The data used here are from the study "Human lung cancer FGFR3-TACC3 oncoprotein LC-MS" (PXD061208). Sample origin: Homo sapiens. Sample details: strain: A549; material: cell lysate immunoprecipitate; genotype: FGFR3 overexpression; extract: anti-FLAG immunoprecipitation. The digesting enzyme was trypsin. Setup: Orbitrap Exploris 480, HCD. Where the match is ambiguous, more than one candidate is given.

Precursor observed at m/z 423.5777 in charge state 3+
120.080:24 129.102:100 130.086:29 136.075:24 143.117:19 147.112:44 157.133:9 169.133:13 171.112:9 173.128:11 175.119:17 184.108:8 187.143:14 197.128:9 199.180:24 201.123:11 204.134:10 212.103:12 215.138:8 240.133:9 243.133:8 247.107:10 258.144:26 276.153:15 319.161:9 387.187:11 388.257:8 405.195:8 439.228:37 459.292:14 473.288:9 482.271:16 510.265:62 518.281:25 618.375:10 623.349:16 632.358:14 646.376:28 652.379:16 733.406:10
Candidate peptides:
* QT[-18.0106]LNAIKLEEK - 75%
* none of these - 25%
Precursor neutral mass: 1267.711 Da
Explained peaks:
129.102 → y1-H2O
130.086 → y1-NH3
147.112 → y1
169.133 → int. T[-18.0106]L-CO
184.108 → a2
197.128 → int. T[-18.0106]L
212.103 → b2
215.138 → int. LE-CO
243.133 → int. LE
258.144 → y2-H2O
276.153 → y2
387.187 → y3-H2O
405.195 → y3
439.228 → b4
482.271 → a5
510.265 → b5
518.281 → y4
623.349 → b6
646.376 → y5